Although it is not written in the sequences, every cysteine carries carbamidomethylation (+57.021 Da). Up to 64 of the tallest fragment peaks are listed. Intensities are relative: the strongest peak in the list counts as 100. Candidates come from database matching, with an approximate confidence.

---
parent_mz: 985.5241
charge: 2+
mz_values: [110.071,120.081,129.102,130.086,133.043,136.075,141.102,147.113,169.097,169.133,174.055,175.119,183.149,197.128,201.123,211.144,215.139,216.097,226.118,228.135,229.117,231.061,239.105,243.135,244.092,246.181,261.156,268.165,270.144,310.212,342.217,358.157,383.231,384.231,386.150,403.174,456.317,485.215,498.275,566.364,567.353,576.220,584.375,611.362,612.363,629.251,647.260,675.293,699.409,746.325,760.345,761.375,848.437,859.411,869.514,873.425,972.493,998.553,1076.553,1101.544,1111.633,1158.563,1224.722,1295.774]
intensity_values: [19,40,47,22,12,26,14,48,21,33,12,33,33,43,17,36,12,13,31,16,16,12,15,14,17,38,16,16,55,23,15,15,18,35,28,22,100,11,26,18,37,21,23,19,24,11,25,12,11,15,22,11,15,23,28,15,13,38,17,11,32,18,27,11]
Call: VPAGCW(+3.99)ALIEGIDQPIVK, probability 90%
Modified residues: oxidation to kynurenine on W6
Error: -0.3 ppm
Share of listed intensity explained: 65%
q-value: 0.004
Neutral mass: 1969.034 Da
Residues the ladder does not order: V1-P2, G4-C5, P15-I16
Fragment assignments: 147.113 = y1, 246.181 = y2, 456.317 = y4, 584.375 = y5, 699.409 = y6, 869.514 = y8, 998.553 = y9, 1111.633 = y10, 1224.722 = y11, 1295.774 = y12, 197.128 = b2, 268.165 = b3, 485.215 = b5, 675.293 = b6, 746.325 = b7, 859.411 = b8, 972.493 = b9, 1101.544 = b10, 1158.563 = b11, 129.102 = y1-H2O, 130.086 = y1-NH3, 567.353 = y5-NH3, 169.133 = a2, 141.102 = int. PA-CO, 169.097 = int. PA, 183.149 = int. PI-CO, 201.123 = int. ID-CO, 211.144 = int. PI, 215.139 = int. IE-CO, 216.097 = int. DQ-CO, 226.118 = int. QP, 229.117 = int. ID, 243.135 = int. IE, 244.092 = int. DQ, 310.212 = int. PIV, 386.150 = int. PAGC, 576.220 = int. PAGCW(+3.99), 647.260 = int. PAGCW(+3.99)A, 133.043 = imm C(cam)

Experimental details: The study's record names Spodoptera frugiperda and Trichoplusia ni. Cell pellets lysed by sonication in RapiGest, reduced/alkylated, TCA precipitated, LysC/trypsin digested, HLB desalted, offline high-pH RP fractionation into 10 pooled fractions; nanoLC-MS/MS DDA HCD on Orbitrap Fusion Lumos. Conditions of this sample: strain: Sf21; material: cells; extract: tryptic peptides, high pH reversed-phase prefractionated; method: MaxQuant Andromeda peak list, HCD FTMS. Digestion of the proteins employed trypsin. Processing: isotope clusters collapsed and converted to charge 1; other peaks left as measured.